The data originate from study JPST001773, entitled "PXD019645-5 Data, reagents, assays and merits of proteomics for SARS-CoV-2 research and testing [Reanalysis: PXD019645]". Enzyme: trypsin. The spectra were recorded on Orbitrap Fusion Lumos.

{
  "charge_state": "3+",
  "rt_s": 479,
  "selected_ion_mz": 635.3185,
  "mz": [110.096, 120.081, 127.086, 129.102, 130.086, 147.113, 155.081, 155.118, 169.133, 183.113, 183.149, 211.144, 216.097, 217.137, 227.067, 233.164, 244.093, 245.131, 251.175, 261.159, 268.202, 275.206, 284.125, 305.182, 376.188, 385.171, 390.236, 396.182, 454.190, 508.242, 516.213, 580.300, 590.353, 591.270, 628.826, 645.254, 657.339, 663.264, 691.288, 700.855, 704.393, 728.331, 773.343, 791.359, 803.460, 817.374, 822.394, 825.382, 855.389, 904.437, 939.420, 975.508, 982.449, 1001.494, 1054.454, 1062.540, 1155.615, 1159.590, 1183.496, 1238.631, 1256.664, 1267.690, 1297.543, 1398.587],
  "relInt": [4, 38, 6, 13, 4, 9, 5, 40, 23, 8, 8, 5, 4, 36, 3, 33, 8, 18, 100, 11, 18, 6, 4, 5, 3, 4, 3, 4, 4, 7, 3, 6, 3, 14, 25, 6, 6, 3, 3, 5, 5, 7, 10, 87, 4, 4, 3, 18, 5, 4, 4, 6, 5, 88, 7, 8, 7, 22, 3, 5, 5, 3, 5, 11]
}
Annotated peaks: 147.113 y1 | 275.206 y2 | 390.236 y3 | 590.353 y5 | 704.393 y6 | 803.460 y7 | 975.508 y9 | 1062.540 y10 | 1159.590 y11 | 580.300 y11²⁺ | 628.826 y12²⁺ | 657.339 y13²⁺ | 700.855 y14²⁺ | 822.394 y16²⁺ | 261.159 b2 | 376.188 b3 | 591.270 b5 | 129.102 y1-H2O | 130.086 y1-NH3 | 1238.631 y12-H2O | 728.331 b7-NH3 | 825.382 b8-NH3 | 233.164 a2 | 454.190 int(PPSGD) | 120.081 Imm-F
Match: FLDQSGPPSGDVNSLDKK (0.99)
Mods: none
Mass error: +0.7 ppm
Share of listed intensity explained: 31%
Bond coverage: 14 of 17
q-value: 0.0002